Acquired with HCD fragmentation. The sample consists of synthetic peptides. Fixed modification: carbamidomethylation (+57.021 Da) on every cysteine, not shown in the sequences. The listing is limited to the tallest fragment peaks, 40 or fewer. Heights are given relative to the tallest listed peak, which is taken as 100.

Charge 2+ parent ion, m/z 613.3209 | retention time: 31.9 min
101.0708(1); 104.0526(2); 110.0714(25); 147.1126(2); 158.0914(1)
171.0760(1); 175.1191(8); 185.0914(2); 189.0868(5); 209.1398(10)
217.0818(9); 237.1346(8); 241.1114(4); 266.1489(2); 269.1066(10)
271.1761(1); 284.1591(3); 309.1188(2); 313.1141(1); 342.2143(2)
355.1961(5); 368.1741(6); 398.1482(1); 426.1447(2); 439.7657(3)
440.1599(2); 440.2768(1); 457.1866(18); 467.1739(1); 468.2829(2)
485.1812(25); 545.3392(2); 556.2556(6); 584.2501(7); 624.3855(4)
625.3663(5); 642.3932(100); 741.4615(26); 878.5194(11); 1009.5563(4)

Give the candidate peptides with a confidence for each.
SEMHVPSVALR
Posterior probability: 0.99
Not ruled out: nothing close

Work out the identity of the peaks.
y6 = 642.39, y7 = 741.46, b4 = 485.18, immonium H = 110.07, a4 = 457.19, y8 = 878.52, int. MH = 269.11, int. HV-28 = 209.14, b2 = 217.08, int. HV = 237.13, y1 = 175.12, b5 = 584.25, a5 = 556.26, int. MHV = 368.17, int. PSVA = 355.20, a2 = 189.09, y6-17 = 625.37, int. MH-28 = 241.11, y9 = 1009.56, y6-18 = 624.39, int. VPS = 284.16, y8^2 = 439.77, int. PSVAL = 468.28, y3-17 = 342.21, immonium M = 104.05, int. VPS-18 = 266.15, y5 = 545.34, int. PS = 185.09, y2-17 = 271.18, int. EMH = 398.15, b4-18 = 467.17, y1-17 = 158.09

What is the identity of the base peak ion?
The peak at m/z 642.3932 comes from y6, that is, the last 6 residues (PSVALR), charge 1+.

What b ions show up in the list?
b2, b4 and b5.